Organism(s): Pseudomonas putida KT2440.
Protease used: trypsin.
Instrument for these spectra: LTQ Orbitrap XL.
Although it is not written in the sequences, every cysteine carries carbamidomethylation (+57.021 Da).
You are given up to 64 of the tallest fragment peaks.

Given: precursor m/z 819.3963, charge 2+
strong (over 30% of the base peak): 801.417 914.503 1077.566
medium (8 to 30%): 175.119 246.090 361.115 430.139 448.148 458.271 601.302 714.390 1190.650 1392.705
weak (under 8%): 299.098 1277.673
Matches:
#1 MNDSIYLSIQNSPR | 90%
Modified residues: none | Theoretical neutral mass: 1636.7879 Da | Precursor mass error: -6.0 ppm | Share of listed intensity explained: 95% | Bonds covered: 9 of 13 | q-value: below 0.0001 | From protein: DUF485 domain-containing protein (yjcH, Q88M33) | Protein positions: 1-14 | Taxon: Pseudomonas putida | Order not fixed by the main ion series: M1-N2, Q10-P13
Fragment annotation:
ion	m/z
y1	175.119
y5	601.302
y6	714.390
y7	801.417
y8	914.503
y9	1077.566
y10	1190.650
y11	1277.673
y12	1392.705
b2	246.090
b3	361.115
b4	448.148
b4-H2O	430.139